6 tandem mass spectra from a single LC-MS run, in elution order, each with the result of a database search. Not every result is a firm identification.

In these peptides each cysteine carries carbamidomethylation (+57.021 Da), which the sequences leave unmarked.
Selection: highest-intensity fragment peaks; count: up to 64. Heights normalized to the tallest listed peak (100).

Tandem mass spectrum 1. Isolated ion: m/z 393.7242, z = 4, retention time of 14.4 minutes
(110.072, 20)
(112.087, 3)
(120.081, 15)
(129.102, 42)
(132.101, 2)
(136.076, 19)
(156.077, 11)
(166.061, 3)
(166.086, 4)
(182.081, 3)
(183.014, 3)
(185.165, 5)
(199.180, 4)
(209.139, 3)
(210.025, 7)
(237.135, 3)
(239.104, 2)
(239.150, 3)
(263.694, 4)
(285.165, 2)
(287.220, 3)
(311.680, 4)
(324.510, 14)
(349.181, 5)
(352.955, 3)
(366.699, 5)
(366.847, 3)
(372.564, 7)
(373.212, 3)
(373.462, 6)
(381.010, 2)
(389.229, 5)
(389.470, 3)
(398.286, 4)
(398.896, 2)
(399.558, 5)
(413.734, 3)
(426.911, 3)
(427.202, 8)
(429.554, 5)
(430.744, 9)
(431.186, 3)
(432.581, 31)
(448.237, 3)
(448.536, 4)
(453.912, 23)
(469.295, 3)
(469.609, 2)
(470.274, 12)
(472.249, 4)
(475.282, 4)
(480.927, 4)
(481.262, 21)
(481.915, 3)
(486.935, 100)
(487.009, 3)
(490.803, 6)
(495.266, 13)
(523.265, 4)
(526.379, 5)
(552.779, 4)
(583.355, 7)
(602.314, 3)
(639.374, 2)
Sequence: LVRVDEKHRRTY [near certain, 98%]
Peaks accounted for:
(110.072, 20) = imm H
(112.087, 3) = imm R-NH3
(120.081, 15) = ?
(129.102, 42) = ?
(132.101, 2) = ?
(136.076, 19) = imm Y
(156.077, 11) = ?
(166.061, 3) = ?
(166.086, 4) = ?
(182.081, 3) = y1+
(183.014, 3) = ?
(185.165, 5) = a2+
(199.180, 4) = ?
(209.139, 3) = ?
(210.025, 7) = ?
(237.135, 3) = ?
(239.104, 2) = ?
(239.150, 3) = ?
(263.694, 4) = ?
(285.165, 2) = ?
(287.220, 3) = ?
(311.680, 4) = ?
(324.510, 14) = ?
(349.181, 5) = ?
(352.955, 3) = ?
(366.699, 5) = y5++
(366.847, 3) = ?
(372.564, 7) = ?
(373.212, 3) = ?
(373.462, 6) = ?
(381.010, 2) = ?
(389.229, 5) = ?
(389.470, 3) = p-NH3++++
(398.286, 4) = ?
(398.896, 2) = ?
(399.558, 5) = ?
(413.734, 3) = ?
(426.911, 3) = ?
(427.202, 8) = ?
(429.554, 5) = ?
(430.744, 9) = y6++
(431.186, 3) = ?
(432.581, 31) = ?
(448.237, 3) = ?
(448.536, 4) = ?
(453.912, 23) = y10+++
(469.295, 3) = ?
(469.609, 2) = ?
(470.274, 12) = internal VRVD
(472.249, 4) = ?
(475.282, 4) = ?
(480.927, 4) = ?
(481.262, 21) = ?
(481.915, 3) = ?
(486.935, 100) = y11+++
(487.009, 3) = ?
(490.803, 6) = ?
(495.266, 13) = y7++
(523.265, 4) = ?
(526.379, 5) = ?
(552.779, 4) = y8++
(583.355, 7) = b5+
(602.314, 3) = y9++
(639.374, 2) = ?

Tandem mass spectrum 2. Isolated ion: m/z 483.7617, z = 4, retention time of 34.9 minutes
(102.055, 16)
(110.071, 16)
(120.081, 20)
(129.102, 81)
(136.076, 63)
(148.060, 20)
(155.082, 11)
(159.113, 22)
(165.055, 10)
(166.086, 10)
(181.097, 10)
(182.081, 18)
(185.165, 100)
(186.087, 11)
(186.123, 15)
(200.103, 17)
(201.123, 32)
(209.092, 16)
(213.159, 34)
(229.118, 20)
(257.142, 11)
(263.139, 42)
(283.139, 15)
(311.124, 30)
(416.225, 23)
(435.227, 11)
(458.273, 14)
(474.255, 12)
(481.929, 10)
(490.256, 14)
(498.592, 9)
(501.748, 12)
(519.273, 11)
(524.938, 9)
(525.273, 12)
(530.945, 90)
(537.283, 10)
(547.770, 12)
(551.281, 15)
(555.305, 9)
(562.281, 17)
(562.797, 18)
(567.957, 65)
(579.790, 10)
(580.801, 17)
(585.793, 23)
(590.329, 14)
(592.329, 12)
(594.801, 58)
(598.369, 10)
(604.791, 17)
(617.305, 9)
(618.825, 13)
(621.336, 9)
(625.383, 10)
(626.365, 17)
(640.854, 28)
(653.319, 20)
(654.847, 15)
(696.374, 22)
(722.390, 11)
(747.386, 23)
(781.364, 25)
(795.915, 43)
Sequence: unidentified

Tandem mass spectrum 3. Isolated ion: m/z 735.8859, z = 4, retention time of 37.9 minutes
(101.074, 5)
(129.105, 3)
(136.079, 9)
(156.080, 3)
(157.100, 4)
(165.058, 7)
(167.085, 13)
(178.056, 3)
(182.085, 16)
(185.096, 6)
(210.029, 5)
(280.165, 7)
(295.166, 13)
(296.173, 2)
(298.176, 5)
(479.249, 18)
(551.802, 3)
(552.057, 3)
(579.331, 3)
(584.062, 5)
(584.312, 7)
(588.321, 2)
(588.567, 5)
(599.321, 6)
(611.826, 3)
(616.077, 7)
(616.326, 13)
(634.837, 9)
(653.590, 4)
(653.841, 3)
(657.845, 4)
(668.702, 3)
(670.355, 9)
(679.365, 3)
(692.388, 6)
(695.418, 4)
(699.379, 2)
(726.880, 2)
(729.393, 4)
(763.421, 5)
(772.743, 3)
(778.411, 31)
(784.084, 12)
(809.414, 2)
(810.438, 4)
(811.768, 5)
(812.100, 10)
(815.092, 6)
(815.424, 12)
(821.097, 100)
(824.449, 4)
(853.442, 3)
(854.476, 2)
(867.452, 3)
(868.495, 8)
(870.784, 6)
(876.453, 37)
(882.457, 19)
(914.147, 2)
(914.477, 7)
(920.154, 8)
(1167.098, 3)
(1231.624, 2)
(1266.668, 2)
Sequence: no peptide assigned

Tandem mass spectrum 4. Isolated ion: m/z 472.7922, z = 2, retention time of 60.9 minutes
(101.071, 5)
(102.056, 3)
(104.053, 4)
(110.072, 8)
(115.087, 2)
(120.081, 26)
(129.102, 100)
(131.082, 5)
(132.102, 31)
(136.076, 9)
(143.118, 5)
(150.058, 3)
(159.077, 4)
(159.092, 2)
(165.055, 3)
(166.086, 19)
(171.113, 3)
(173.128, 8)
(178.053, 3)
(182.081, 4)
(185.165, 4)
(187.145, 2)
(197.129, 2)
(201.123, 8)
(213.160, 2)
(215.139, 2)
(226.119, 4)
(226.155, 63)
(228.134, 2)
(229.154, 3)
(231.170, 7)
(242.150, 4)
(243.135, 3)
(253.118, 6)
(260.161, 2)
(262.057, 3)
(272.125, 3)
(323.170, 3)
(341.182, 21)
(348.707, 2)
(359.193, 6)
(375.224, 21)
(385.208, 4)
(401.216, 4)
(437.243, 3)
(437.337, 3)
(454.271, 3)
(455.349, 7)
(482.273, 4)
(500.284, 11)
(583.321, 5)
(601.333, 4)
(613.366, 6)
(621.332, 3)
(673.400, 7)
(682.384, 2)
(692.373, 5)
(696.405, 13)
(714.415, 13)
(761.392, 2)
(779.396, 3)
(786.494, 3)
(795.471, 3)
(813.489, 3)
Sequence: ASNKVITVL [near certain, 98%]
Peaks accounted for:
(101.071, 5) = ?
(102.056, 3) = ?
(104.053, 4) = ?
(110.072, 8) = ?
(115.087, 2) = ?
(120.081, 26) = ?
(129.102, 100) = ?
(131.082, 5) = a2+
(132.102, 31) = y1+
(136.076, 9) = ?
(143.118, 5) = ?
(150.058, 3) = ?
(159.077, 4) = b2+
(159.092, 2) = ?
(165.055, 3) = ?
(166.086, 19) = ?
(171.113, 3) = ?
(173.128, 8) = ?
(178.053, 3) = ?
(182.081, 4) = ?
(185.165, 4) = ?
(187.145, 2) = ?
(197.129, 2) = ?
(201.123, 8) = ?
(213.160, 2) = y2-H2O+
(215.139, 2) = ?
(226.119, 4) = ?
(226.155, 63) = ?
(228.134, 2) = ?
(229.154, 3) = ?
(231.170, 7) = y2+
(242.150, 4) = ?
(243.135, 3) = ?
(253.118, 6) = ?
(260.161, 2) = ?
(262.057, 3) = ?
(272.125, 3) = ?
(323.170, 3) = ?
(341.182, 21) = ?
(348.707, 2) = b7-H2O++
(359.193, 6) = ?
(375.224, 21) = ?
(385.208, 4) = ?
(401.216, 4) = b4+
(437.243, 3) = ?
(437.337, 3) = ?
(454.271, 3) = ?
(455.349, 7) = ?
(482.273, 4) = b5-H2O+
(500.284, 11) = b5+
(583.321, 5) = ?
(601.333, 4) = ?
(613.366, 6) = b6+
(621.332, 3) = ?
(673.400, 7) = ?
(682.384, 2) = ?
(692.373, 5) = ?
(696.405, 13) = b7-H2O+
(714.415, 13) = b7+
(761.392, 2) = ?
(779.396, 3) = ?
(786.494, 3) = ?
(795.471, 3) = b8-H2O+
(813.489, 3) = b8+

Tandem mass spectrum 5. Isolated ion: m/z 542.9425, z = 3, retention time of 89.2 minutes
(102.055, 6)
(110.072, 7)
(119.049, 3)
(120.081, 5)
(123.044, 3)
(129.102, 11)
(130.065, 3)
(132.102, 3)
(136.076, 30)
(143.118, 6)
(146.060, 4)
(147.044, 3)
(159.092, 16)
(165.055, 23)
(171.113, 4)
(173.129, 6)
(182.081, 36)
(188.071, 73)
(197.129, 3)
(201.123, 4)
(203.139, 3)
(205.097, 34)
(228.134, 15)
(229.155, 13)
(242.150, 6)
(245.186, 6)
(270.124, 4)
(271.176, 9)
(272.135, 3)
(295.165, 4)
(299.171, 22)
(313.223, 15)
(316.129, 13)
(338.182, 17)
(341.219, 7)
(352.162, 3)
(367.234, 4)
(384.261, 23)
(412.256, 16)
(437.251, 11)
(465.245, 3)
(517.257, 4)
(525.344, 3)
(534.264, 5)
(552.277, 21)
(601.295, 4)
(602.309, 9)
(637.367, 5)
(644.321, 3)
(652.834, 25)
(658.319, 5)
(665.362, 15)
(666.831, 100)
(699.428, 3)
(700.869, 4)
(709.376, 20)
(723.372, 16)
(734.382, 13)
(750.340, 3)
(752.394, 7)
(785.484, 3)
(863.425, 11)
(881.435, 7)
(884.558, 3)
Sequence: RDSLEFREIGELY [near certain, 98%]
Peaks accounted for:
(102.055, 6) = imm E
(110.072, 7) = ?
(119.049, 3) = ?
(120.081, 5) = imm F
(123.044, 3) = ?
(129.102, 11) = ?
(130.065, 3) = ?
(132.102, 3) = ?
(136.076, 30) = imm Y
(143.118, 6) = ?
(146.060, 4) = ?
(147.044, 3) = ?
(159.092, 16) = ?
(165.055, 23) = ?
(171.113, 4) = ?
(173.129, 6) = ?
(182.081, 36) = y1+
(188.071, 73) = ?
(197.129, 3) = ?
(201.123, 4) = ?
(203.139, 3) = ?
(205.097, 34) = ?
(228.134, 15) = ?
(229.155, 13) = ?
(242.150, 6) = ?
(245.186, 6) = ?
(270.124, 4) = ?
(271.176, 9) = ?
(272.135, 3) = b2+
(295.165, 4) = y2+
(299.171, 22) = ?
(313.223, 15) = ?
(316.129, 13) = ?
(338.182, 17) = ?
(341.219, 7) = ?
(352.162, 3) = ?
(367.234, 4) = ?
(384.261, 23) = ?
(412.256, 16) = ?
(437.251, 11) = ?
(465.245, 3) = ?
(517.257, 4) = b8++
(525.344, 3) = ?
(534.264, 5) = ?
(552.277, 21) = ?
(601.295, 4) = b5+
(602.309, 9) = b10++
(637.367, 5) = ?
(644.321, 3) = ?
(652.834, 25) = ?
(658.319, 5) = b11-NH3++
(665.362, 15) = ?
(666.831, 100) = b11++
(699.428, 3) = ?
(700.869, 4) = ?
(709.376, 20) = ?
(723.372, 16) = b12++
(734.382, 13) = ?
(750.340, 3) = ?
(752.394, 7) = ?
(785.484, 3) = ?
(863.425, 11) = ?
(881.435, 7) = ?
(884.558, 3) = ?

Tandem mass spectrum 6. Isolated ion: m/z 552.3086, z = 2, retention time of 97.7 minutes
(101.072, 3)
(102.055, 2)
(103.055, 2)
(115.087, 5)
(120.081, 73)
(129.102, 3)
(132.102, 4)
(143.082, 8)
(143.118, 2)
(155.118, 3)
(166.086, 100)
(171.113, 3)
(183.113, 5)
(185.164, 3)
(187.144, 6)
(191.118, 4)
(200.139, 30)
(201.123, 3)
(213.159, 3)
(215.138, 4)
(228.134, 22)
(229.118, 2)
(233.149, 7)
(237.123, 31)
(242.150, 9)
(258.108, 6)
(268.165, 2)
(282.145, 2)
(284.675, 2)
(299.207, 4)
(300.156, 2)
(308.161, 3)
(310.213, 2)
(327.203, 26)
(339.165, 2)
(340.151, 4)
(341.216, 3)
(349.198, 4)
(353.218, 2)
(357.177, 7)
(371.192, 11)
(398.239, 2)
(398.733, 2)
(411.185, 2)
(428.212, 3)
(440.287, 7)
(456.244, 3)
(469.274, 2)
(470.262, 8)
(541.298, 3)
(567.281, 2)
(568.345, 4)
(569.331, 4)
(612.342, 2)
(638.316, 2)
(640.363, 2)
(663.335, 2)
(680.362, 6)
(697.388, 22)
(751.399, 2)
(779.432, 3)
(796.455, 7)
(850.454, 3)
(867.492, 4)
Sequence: NLVLQEVAAF [near certain, 99%]
Peaks accounted for:
(101.072, 3) = imm Q
(102.055, 2) = imm E
(103.055, 2) = ?
(115.087, 5) = internal AA-CO
(120.081, 73) = imm F
(129.102, 3) = ?
(132.102, 4) = ?
(143.082, 8) = internal AA
(143.118, 2) = internal VA-CO
(155.118, 3) = ?
(166.086, 100) = y1+
(171.113, 3) = internal VA
(183.113, 5) = ?
(185.164, 3) = internal LV-CO
(187.144, 6) = ?
(191.118, 4) = ?
(200.139, 30) = a2+
(201.123, 3) = internal EV-CO
(213.159, 3) = internal LV
(215.138, 4) = ?
(228.134, 22) = b2+
(229.118, 2) = internal EV
(233.149, 7) = ?
(237.123, 31) = y2+
(242.150, 9) = internal LQ
(258.108, 6) = internal QE
(268.165, 2) = ?
(282.145, 2) = internal EVA-H2O
(284.675, 2) = ?
(299.207, 4) = a3+
(300.156, 2) = internal EVA
(308.161, 3) = y3+
(310.213, 2) = ?
(327.203, 26) = b3+
(339.165, 2) = internal QEV-H2O
(340.151, 4) = ?
(341.216, 3) = internal VLQ
(349.198, 4) = ?
(353.218, 2) = ?
(357.177, 7) = internal QEV
(371.192, 11) = internal LQE
(398.239, 2) = ?
(398.733, 2) = ?
(411.185, 2) = ?
(428.212, 3) = internal QEVA
(440.287, 7) = b4+
(456.244, 3) = ?
(469.274, 2) = ?
(470.262, 8) = internal VLQE
(541.298, 3) = ?
(567.281, 2) = ?
(568.345, 4) = b5+
(569.331, 4) = ?
(612.342, 2) = ?
(638.316, 2) = ?
(640.363, 2) = ?
(663.335, 2) = ?
(680.362, 6) = b6-NH3+
(697.388, 22) = b6+
(751.399, 2) = ?
(779.432, 3) = b7-NH3+
(796.455, 7) = b7+
(850.454, 3) = ?
(867.492, 4) = b8+

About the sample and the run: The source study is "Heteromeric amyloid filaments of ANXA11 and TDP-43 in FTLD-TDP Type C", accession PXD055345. The sample was sourced from Homo sapiens. The protein sample was treated with chymotrypsin for digestion. Instrument: Q Exactive Plus; fragmentation: HCD.